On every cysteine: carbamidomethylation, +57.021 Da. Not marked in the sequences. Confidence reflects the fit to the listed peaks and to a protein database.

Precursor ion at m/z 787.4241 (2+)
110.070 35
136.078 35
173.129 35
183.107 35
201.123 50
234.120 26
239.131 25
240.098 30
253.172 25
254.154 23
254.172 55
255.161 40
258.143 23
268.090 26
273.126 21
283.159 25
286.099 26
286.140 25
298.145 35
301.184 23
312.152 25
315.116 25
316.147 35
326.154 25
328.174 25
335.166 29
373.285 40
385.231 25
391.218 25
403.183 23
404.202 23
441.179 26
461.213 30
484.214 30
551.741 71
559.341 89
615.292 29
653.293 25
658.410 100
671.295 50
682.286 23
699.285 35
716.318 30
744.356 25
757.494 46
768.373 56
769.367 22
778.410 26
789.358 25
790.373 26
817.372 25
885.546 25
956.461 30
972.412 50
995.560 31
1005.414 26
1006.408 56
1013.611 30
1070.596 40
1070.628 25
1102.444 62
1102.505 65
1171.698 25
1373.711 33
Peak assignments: 373.285 (y3+ +LLK), 559.341 (y5+ +GE), 658.410 (y6+ +V), 757.494 (y7+ +V), 885.546 (y8+ +Q), 1013.611 (y9+ +Q), 1070.628 (y10+ +G), 1373.711 (y13+ +DST), 201.123 (b2+ +VT), 316.147 (b3+ +D), 403.183 (b4+ +S), 817.372 (b8+), 298.145 (b3-H2O+), 671.295 (b7-H2O+), 173.129 (a2+), 778.410 (precursor-H2O++), 286.140 (int(VGE))
Suggested sequence: VTDSTGQQVVGELLK (0.99)
Modified residues: none
Chemical formula: C67H116N18O25
Precursor error: -1.4 ppm
Protein: WD repeat-containing protein 35 (Wdr35, Q8BND3)
Protein positions: 576-590
Neutral mass: 1572.834 Da
Order not shown by the fragments: V1-T2, G11-E12, L13-K15

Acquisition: Source species: Mus musculus. The study seeks interaction partners of the testis serine protease PRSS37. GFP immunoprecipitations from testis lysates of PRSS37-EGFP knock-in heterozygous mice (three) were compared with those from pAcr-EGFP transgenic mice (three), which served as negative controls for nonspecific binding to anti-GFP beads. Experimental condition: material: testis; genotype: PRSS37-EGFP knock-in heterozygous; extract: anti-GFP immunoprecipitation. The protein sample was treated with trypsin for digestion. Instrument of acquisition: TripleTOF 5600.